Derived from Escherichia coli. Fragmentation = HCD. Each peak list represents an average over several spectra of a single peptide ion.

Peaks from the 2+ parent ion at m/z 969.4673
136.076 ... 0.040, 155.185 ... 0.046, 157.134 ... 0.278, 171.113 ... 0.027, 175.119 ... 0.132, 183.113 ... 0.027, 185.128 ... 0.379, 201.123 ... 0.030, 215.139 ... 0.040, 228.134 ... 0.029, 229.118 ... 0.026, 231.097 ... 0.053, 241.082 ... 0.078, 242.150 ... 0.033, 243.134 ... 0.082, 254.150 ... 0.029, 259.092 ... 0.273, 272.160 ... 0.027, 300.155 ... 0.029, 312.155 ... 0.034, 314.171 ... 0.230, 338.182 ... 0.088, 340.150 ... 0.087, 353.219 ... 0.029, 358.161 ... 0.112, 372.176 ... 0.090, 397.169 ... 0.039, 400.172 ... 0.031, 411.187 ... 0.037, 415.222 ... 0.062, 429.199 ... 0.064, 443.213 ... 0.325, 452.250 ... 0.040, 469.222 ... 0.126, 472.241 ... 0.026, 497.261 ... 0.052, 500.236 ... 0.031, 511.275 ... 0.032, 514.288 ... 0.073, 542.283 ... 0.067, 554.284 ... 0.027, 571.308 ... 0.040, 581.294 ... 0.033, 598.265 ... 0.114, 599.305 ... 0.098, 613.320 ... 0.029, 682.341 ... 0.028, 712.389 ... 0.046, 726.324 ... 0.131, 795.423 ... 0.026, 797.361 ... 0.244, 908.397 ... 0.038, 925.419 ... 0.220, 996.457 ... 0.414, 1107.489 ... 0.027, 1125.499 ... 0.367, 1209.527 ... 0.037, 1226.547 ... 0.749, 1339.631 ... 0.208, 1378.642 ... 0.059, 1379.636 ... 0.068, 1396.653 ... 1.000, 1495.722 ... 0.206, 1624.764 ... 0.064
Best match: ALEEVGLTEAQAQEMYR
Match confidence: 99%
Not ruled out: nothing close
PTMs: none; Elemental formula: C82H132N22O30S; Explained intensity: 91%; Bonds covered: 15 of 16; From protein: Respiratory nitrate reductase 1 beta chain (narH, P11349); Residues: 429-445
Marked peaks: imm(Y) = 136.076 | a2 = 157.134 | internal GL = 171.113 | y1 = 175.119 | b2 = 185.128 | internal EV-CO = 201.123 | internal LT = 215.139 | internal EV = 229.118 | internal TE = 231.097 | internal EE-H2O = 241.082 | internal LE = 243.134 | internal GLT-H2O = 254.150 | internal EE = 259.092 | internal GLT = 272.160 | b3 = 314.171 | y2 = 338.182 | internal EEV-H2O = 340.150 | internal EEV = 358.161 | internal LEE = 372.176 | a4 = 415.222 | b4 = 443.213 | y3 = 469.222 | a5 = 514.288 | b5 = 542.283 | a6 = 571.308 | b6-H2O = 581.294 | y4 = 598.265 | b6 = 599.305 | b7 = 712.389 | y5 = 726.324 | b8-H2O = 795.423 | y6 = 797.361 | y7-NH3 = 908.397 | y7 = 925.419 | y8 = 996.457 | y9-H2O = 1107.489 | y9 = 1125.499 | y10-NH3 = 1209.527 | y10 = 1226.547 | y11 = 1339.631 | y12-H2O = 1378.642 | y12-NH3 = 1379.636 | y12 = 1396.653 | y13 = 1495.722 | y14 = 1624.764